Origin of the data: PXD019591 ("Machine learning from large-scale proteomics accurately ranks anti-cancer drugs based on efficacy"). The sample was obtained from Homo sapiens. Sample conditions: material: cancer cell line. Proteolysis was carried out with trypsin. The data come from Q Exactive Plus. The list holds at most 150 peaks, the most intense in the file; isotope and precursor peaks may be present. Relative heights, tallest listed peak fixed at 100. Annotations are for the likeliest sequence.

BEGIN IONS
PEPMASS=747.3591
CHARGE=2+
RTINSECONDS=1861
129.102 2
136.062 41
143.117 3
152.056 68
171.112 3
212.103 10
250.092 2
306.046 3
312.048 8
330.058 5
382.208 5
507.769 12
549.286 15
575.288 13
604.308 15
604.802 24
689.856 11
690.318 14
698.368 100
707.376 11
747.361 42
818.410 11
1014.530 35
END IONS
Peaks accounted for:
ion	m/z
precursor-H3PO4 2+	698.37
precursor 2+	747.36
y11	1014.53
y12-H3PO4 2+	549.29
y8	690.32
y7	575.29
y11 2+	507.77
y9	818.41
b4-H3PO4	382.21
a2	143.12
b2	171.11
Assignment: GLQT(+79.97)PVKDAGGGTGR
Confidence: probable, 90%
PTMs: phosphorylation on T4 | Molecular formula: C58H101N20O24P | Theoretical neutral mass: 1492.7035 Da | Mass error: +0.1 ppm | Share of listed intensity explained: 56% | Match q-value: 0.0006 | Observed mass: 1492.704 Da | Residues whose order the peaks leave open: G1-L2, Q3-T4, P5-V6, A9-R15